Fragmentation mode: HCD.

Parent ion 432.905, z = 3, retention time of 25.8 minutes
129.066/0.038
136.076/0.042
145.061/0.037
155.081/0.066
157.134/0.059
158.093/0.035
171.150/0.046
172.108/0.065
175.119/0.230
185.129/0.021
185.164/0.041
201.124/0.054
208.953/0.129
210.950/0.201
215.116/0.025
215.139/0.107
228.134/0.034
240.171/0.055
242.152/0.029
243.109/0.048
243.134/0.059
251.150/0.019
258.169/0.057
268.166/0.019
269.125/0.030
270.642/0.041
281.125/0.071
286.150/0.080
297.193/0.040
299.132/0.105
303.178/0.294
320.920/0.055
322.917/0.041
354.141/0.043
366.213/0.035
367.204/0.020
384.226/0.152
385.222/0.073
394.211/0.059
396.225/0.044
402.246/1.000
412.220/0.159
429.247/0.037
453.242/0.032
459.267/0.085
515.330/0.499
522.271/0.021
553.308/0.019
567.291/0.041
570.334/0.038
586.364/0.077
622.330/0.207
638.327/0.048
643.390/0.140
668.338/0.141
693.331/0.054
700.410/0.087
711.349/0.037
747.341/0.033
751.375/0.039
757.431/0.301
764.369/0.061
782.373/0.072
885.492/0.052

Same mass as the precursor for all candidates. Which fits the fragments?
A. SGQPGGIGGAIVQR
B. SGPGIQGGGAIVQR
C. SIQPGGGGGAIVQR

Answer: B

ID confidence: 0.99
Interpreted peaks: 175.119 (y1); 303.178 (y2); 402.246 (y3); 515.330 (y4); 258.169 (y4²⁺); 586.364 (y5); 643.390 (y6); 700.410 (y7); 757.431 (y8); 885.492 (y9); 145.061 (b2); 299.132 (b4); 412.220 (b5); 711.349 (b9); 782.373 (b10); 158.093 (y1-NH3); 286.150 (y2-NH3); 385.222 (y3-NH3); 281.125 (b4-H2O); 394.211 (b5-H2O); 522.271 (b6-H2O); 693.331 (b9-H2O); 764.369 (b10-H2O); 384.226 (a5); 129.066 (int. GA); 155.081 (int. GP); 157.134 (int. AI-CO); 185.129 (int. AI); 228.134 (int. VQ); 242.152 (int. IQ); 243.109 (int. QGG); 268.166 (int. PGI); 396.225 (int. PGIQ); 453.242 (int. PGIQG)